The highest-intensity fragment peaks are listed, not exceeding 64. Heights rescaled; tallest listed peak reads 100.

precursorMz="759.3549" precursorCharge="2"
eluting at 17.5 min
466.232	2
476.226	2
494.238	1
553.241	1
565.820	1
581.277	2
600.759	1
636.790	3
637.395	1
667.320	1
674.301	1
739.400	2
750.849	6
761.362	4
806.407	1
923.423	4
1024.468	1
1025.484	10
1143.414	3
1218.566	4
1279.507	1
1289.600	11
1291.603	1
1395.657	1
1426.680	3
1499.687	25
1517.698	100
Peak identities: b5-H2O = 476.226, b5 = 494.238, y4 = 553.241, y9²⁺ = 581.277, y11-NH3²⁺ = 636.790, precursor-NH3²⁺ = 750.849, y7 = 923.423, y8 = 1024.468, y10 = 1218.566, y11 = 1289.600
Top candidate: EVAGHTEQLQM(diox)SR
Confidence: 85%
Lower-ranked matches: something else (15%)
PTMs: dioxidation on M11
Precursor mass error: +0.8 ppm
Explained intensity: 18%
Bond coverage: 6 of 12
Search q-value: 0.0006
Protein: Keratin, type I cytoskeletal 19 (KRT19, P08727)
Protein's organism: Homo sapiens
Neutral mass: 1516.695 Da
Stretches of unproven order: E1-V2, E7-L9, Q10-R13

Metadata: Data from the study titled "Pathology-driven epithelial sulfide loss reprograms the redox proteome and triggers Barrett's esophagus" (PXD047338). In terms of species, the sample is from Homo sapiens. Experimental condition: material: esophageal biopsy. Peptides were produced with trypsin as the protease. Data acquired on timsTOF Pro 2.